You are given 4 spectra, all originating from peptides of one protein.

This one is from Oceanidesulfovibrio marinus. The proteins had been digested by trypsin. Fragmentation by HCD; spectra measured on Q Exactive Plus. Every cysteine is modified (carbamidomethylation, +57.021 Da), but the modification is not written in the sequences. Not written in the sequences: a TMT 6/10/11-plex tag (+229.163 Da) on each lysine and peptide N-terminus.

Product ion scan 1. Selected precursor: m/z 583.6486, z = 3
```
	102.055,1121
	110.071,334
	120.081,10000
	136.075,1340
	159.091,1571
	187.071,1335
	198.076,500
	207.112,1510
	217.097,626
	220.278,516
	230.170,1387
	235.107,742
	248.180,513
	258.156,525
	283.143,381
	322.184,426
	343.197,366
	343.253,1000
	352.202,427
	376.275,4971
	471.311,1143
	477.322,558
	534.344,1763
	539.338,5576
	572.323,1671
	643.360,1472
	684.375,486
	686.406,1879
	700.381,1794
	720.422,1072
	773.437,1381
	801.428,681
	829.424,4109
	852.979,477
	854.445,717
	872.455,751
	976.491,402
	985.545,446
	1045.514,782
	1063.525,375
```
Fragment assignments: y1 (376.275) | y2 (539.338) | y3 (686.406) | y4 (773.437) | b1 (343.253) | b3 (572.323) | b4 (643.360) | b5 (700.381) | b6 (829.424) | b7 (976.491) | b8 (1063.525) | b8-H2O (1045.514) | a6 (801.428) | int DA (187.071) | int FS-CO (207.112) | int FS-H2O (217.097) | int FS (235.107) | imm E (102.055) | imm F (120.081) | imm Y (136.075) | cleaved tag (230.170)
Sequence: INDAGEFSFYK - 99%

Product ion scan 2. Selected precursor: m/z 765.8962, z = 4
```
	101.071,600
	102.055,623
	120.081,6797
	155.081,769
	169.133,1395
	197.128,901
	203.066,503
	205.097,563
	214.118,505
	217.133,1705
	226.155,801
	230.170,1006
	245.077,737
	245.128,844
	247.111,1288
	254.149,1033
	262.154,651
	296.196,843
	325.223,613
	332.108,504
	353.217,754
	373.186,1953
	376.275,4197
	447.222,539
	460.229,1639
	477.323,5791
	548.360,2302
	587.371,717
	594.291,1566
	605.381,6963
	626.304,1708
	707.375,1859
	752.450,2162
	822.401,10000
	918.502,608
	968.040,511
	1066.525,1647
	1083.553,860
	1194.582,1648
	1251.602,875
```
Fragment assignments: y1 (376.275) | y2 (477.323) | y3 (548.360) | y4 (605.381) | y5 (752.450) | y8 (1083.553) | b2 (447.222) | b3 (594.291) | b4 (707.375) | b5 (822.401) | b7 (1066.525) | b8 (1194.582) | b9 (1251.602) | y4-H2O (587.371) | int GP (155.081) | int PV-CO (169.133) | int PV (197.128) | int SD (203.066) | int FG (205.097) | int VN (214.118) | int PF-CO (217.133) | int DE (245.077) | int PF (245.128) | int GPV (254.149) | int PVV (296.196) | int SDE (332.108) | int GPVV (353.217) | int PFQ (373.186) | imm Q (101.071) | imm E (102.055) | imm F (120.081) | cleaved tag (230.170)
Sequence: GCFLDPFQGPVVVNFASDEFGATK - 99%

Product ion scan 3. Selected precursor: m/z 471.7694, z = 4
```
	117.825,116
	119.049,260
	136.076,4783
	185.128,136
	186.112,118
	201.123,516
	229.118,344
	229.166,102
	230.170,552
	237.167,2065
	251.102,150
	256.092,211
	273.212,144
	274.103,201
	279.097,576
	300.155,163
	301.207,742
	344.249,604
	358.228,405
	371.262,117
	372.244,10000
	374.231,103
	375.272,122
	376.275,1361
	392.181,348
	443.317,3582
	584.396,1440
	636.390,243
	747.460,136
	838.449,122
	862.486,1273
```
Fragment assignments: y1 (376.275) | y2++ (237.167) | y3 (636.390) | y5 (838.449) | b1 (301.207) | b2 (372.244) | b4 (584.396) | b5 (747.460) | b6 (862.486) | a1 (273.212) | a2 (344.249) | a3 (443.317) | int IA (185.128) | int DI-CO (201.123) | int DI (229.118) | int YD-CO (251.102) | int ASD-H2O (256.092) | int ASD (274.103) | int YD (279.097) | int DIA (300.155) | int LYD (392.181) | imm Y (136.076) | cleaved tag (230.170)
Sequence: AAVLYDIASDYPK - 99%

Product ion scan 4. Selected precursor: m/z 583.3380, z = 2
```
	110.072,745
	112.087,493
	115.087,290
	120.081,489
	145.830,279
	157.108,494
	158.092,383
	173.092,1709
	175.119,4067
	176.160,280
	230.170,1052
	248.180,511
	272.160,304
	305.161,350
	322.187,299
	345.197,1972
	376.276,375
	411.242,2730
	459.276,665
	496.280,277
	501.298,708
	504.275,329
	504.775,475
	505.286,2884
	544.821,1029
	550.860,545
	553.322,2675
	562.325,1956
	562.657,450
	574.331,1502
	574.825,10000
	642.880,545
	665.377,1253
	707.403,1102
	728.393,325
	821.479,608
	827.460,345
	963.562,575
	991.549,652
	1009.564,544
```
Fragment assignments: y1 (175.119) | y2 (322.187) | y5 (665.377) | y6 (821.479) | y6++ (411.242) | b1 (345.197) | b2 (501.298) | b6 (991.549) | b6++ (496.280) | y1-H2O (157.108) | y1-NH3 (158.092) | y2-NH3 (305.161) | b4-NH3 (728.393) | b5-NH3 (827.460) | a6 (963.562) | p-H2O++ (574.331) | p-NH3++ (574.825) | imm R-NH3 (112.087) | imm F (120.081) | cleaved tag (230.170)
Sequence: DRPFVFR - 90%

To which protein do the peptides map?
ABC transporter substrate-binding protein (DQK91_13695, A0A6P1ZF97).

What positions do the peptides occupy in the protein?
DRPFVFR (135-141), GCFLDPFQGPVVVNFASDEFGATK (142-165), AAVLYDIASDYPK (166-178), INDAGEFSFYK (371-381).

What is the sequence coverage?
14%, that is 55 of 385 residues.